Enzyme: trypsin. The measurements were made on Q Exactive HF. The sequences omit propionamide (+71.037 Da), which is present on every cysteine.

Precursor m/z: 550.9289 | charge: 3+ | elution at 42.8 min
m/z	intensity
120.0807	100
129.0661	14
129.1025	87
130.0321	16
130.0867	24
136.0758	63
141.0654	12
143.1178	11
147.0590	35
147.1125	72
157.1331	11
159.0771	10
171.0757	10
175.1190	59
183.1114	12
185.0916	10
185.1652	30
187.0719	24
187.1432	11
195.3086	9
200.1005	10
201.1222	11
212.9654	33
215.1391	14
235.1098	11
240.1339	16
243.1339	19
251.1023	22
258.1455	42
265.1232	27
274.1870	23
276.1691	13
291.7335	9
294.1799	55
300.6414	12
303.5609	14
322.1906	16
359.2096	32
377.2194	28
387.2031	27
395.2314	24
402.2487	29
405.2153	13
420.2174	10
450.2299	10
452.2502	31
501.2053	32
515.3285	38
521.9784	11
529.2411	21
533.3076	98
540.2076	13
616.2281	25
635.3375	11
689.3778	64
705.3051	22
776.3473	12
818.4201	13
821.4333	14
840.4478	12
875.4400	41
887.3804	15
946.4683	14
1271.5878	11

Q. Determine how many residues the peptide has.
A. It contains 14 residues.

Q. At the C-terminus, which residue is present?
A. Residue: arginine (R).

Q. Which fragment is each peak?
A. 120.08 -> imm(F), 175.12 -> y1+, 235.11 -> b2+, 274.19 -> y2+, 402.25 -> y3+, 515.33 -> y4+, 689.38 -> y5+, 705.31 -> b6+, 776.35 -> b7+, 818.42 -> y6+, 875.44 -> y7+, 946.47 -> y8+, 1271.59 -> y11-NH3+

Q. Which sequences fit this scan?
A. {"FSQPCAAGECLQVR": 0.99}

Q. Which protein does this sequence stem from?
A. Aminopeptidase B (RNPEP, G3X743), residues 124 to 137; number of other genes with the same peptide: 1.

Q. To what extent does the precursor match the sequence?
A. The error is -0.3 ppm relative to the theoretical m/z of 550.9291.

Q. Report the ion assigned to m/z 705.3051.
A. The peak at m/z 705.3051 is b6+: the first 6 residues (FSQPCA), charge 1+.